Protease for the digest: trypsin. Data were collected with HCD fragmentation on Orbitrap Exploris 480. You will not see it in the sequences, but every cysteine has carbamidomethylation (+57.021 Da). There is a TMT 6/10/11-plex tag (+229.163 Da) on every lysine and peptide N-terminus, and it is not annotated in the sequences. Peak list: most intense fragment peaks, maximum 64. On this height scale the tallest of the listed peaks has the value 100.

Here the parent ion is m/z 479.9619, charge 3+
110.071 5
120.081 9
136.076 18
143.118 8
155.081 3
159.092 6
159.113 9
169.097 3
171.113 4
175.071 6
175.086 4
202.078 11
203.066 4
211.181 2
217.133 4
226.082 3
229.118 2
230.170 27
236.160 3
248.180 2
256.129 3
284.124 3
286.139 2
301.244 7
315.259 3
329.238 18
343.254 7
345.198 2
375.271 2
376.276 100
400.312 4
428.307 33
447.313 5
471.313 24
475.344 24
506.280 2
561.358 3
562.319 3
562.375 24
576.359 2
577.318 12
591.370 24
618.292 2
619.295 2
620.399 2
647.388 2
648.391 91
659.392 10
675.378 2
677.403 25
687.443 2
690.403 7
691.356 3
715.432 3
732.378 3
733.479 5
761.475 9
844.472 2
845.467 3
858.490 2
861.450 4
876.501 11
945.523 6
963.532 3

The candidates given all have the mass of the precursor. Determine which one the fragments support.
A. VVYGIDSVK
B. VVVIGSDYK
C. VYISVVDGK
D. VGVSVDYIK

The answer is VVYGIDSVK, option A.

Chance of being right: 99%
What each peak is: 376.276 [y1], 475.344 [y2], 562.375 [y3], 677.403 [y4], 329.238 [b1], 428.307 [b2], 591.370 [b3], 648.391 [b4], 761.475 [b5], 876.501 [b6], 963.532 [b7], 659.392 [y4-H2O], 858.490 [b6-H2O], 945.523 [b7-H2O], 301.244 [a1], 400.312 [a2], 620.399 [a4], 733.479 [a5], 143.118 [internal-GI-CO], 171.113 [internal-GI], 175.071 [internal-DS-CO], 203.066 [internal-DS], 229.118 [internal-ID], 286.139 [internal-GID], 136.076 [imm Y], 230.170 [whole tag]